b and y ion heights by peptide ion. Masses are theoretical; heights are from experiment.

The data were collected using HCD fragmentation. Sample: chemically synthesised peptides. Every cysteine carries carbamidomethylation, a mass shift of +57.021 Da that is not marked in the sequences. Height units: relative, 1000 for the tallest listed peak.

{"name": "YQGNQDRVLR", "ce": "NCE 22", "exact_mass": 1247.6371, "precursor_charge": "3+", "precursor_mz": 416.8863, "mass": [272.190, 292.129, 450.754, 479.265, 543.294], "ab": [20, 100, 20, 1000, 260], "label": ["y4(2+)", "b2", "y7(2+)", "y8(2+)", "y9(2+)"]}

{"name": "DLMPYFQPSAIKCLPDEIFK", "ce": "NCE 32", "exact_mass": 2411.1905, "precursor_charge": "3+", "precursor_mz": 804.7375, "mass": [147.113, 229.118, 294.181, 326.171, 360.159, 407.265, 457.212, 511.255, 575.302, 710.879, 748.388, 759.405, 823.435, 861.472, 881.439, 896.969, 978.500, 1003.474, 1021.502, 1027.027, 1092.547, 1149.597, 1262.681, 1333.718, 1420.750, 1517.803, 1645.862], "ab": [90, 1000, 270, 10, 70, 80, 10, 10, 50, 20, 390, 450, 70, 100, 20, 300, 210, 20, 220, 680, 40, 170, 60, 20, 40, 420, 10], "label": ["y1", "b2", "y2", "y5(2+)", "b3", "y3", "b4", "y8(2+)", "y9(2+)", "y12(2+)", "y6", "y13(2+)", "y14(2+)", "y7", "b15(2+)", "y15(2+)", "y16(2+)", "b17(2+)", "y8", "y17(2+)", "y18(2+)", "y9", "y10", "y11", "y12", "y13", "y14"]}

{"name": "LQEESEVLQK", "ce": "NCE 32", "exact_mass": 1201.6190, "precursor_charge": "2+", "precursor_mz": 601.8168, "mass": [147.113, 242.150, 275.171, 371.193, 388.255, 487.324, 500.235, 545.275, 616.366, 703.398, 716.310, 815.378, 832.441, 961.484, 1089.542], "ab": [160, 930, 260, 120, 460, 230, 20, 30, 90, 320, 20, 50, 280, 1000, 50], "label": ["y1", "b2", "y2", "b3", "y3", "y4", "b4", "y9(2+)", "y5", "y6", "b6", "b7", "y7", "y8", "y9"]}

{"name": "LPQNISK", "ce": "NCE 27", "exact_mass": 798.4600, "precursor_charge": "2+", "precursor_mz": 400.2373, "mass": [147.113, 211.144, 234.145, 343.695, 453.246, 461.272, 589.330, 686.383], "ab": [30, 20, 30, 1000, 40, 40, 80, 220], "label": ["y1", "b2", "y2", "y6(2+)", "b4", "y4", "y5", "y6"]}

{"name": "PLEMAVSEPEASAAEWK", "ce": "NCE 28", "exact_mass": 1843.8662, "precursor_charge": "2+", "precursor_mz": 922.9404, "mass": [147.113, 211.144, 333.192, 340.187, 462.235, 471.227, 533.272, 542.264, 604.309, 641.333, 691.341, 728.365, 762.378, 857.407, 891.421, 988.473, 1117.516, 1204.548, 1303.616, 1374.654, 1505.694, 1512.689, 1634.737], "ab": [40, 260, 180, 680, 60, 300, 100, 680, 50, 420, 100, 110, 50, 150, 50, 1000, 240, 890, 410, 240, 110, 20, 50], "label": ["y1", "b2", "y2", "b3", "y3", "b4", "y4", "b5", "y5", "b6", "y6", "b7", "y7", "b8", "y8", "y9", "y10", "y11", "y12", "y13", "y14", "b15", "y15"]}

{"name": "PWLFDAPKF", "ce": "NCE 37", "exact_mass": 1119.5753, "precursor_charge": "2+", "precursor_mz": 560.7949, "mass": [166.086, 284.139, 294.181, 391.234, 397.223, 419.229, 462.271, 544.292, 577.298, 659.319, 724.366, 730.356, 837.451, 1023.530], "ab": [80, 1000, 310, 940, 230, 20, 240, 90, 130, 150, 200, 50, 290, 150], "label": ["y1", "b2", "y2", "y3", "b3", "y7(2+)", "y4", "b4", "y5", "b5", "y6", "b6", "y7", "y8"]}

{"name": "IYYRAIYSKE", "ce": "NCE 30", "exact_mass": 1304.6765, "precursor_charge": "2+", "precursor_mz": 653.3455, "mass": [148.060, 276.155, 277.155, 363.187, 515.272, 515.771, 526.251, 579.819, 596.319, 596.803, 667.356, 780.440, 866.473, 943.504, 1029.536, 1030.536, 1158.631, 1192.600], "ab": [80, 400, 220, 280, 60, 40, 150, 80, 110, 140, 150, 570, 40, 950, 310, 1000, 110, 130], "label": ["y1", "y2", "b2", "y3", "y8(2+)", "b8(2+)", "y4", "b9(2+)", "b4", "y9(2+)", "b5", "b6", "y7", "b7", "y8", "b8", "b9", "y9"]}

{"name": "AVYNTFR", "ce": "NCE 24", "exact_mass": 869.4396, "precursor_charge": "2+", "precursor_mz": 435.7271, "mass": [171.113, 322.187, 334.176, 350.674, 400.208, 423.235, 537.278, 700.341, 799.410], "ab": [230, 30, 10, 100, 20, 80, 240, 1000, 20], "label": ["b2", "y2", "b3", "y5(2+)", "y6(2+)", "y3", "y4", "y5", "y6"]}